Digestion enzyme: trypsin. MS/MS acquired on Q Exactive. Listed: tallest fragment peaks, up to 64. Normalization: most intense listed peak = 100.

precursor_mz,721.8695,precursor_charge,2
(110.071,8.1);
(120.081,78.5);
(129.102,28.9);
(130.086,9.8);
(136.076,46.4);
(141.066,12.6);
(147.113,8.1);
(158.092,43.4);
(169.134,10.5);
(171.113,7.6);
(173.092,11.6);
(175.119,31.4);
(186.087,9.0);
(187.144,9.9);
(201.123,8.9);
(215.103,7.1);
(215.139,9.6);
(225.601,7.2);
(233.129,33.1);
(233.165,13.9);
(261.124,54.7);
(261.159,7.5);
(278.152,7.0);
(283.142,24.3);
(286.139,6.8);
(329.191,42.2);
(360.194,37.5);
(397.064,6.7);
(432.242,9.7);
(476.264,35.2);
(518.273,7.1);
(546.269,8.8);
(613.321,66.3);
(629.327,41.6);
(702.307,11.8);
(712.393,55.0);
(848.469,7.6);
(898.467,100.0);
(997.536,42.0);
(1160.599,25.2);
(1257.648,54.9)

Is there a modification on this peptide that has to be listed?
No modification to report.

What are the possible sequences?
NAPYVWVHFPGR - almost certain, 99%

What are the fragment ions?
imm(H) (110.071); imm(F) (120.081); imm(Y) (136.076); a2 (158.092); y1 (175.119); b2 (186.087); internal PY-CO (233.129); internal PY (261.124); b3 (283.142); y3 (329.191); internal PYV (360.194); y4 (476.264); internal PYVW (546.269); y5 (613.321); y10^2 (629.327); y6 (712.393); y7 (898.467); y8 (997.536); y9 (1160.599); y10 (1257.648)

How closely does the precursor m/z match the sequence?
The calculated m/z is 721.8700, so the error is -0.7 ppm.

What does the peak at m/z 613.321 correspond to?
That's y5 at m/z 613.321, in other words the last 5 residues (HFPGR), charge 1+.

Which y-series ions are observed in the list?
y1, y3, y4, y5, y6, y7, y8, y9 and y10.